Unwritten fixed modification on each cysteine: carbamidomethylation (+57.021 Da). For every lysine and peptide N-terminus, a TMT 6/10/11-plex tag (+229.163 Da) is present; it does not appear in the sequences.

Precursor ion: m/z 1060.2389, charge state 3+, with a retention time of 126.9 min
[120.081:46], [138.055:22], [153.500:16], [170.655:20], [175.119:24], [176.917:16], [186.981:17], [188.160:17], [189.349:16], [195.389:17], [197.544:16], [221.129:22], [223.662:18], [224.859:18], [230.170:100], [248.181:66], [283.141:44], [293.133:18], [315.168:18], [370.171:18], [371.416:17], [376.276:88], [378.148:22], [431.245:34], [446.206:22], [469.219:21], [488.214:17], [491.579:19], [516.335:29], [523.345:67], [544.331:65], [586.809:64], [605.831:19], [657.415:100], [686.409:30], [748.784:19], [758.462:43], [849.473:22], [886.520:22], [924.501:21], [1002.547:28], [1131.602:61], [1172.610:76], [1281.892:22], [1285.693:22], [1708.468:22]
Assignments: y1 = 376.276; y2 = 523.345; y3 = 686.409; y4 = 849.473; y7 = 1131.602; b2 = 431.245; b3 = 544.331; b4 = 657.415; b5 = 758.462; b6 = 886.520; b9 = 1172.610; b10 = 1285.693; a3 = 516.335; internal PGQ = 283.141; internal SNL = 315.168; internal SPGQ = 370.171; internal PGQY = 446.206; Imm-F = 120.081; whole tag = 230.170
Leading candidate: SNLLTQDNGILTFSNLSPGQYYFK
Confidence: high, 99%
Calculated mass: 3177.6752 Da | Precursor mass error: +6.2 ppm | Matched intensity: 60% | Backbone bonds with an ion: 12 of 23 | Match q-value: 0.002 | Protein match: BOS complex subunit NOMO1 (Nomo1, Q6GQT9) | Position in protein: 896-919 | Taxon: Mus musculus | Measured neutral mass: 3177.695 Da

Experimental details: Biological source: Mus musculus. The digestion used trypsin. Recorded on Orbitrap Fusion Lumos.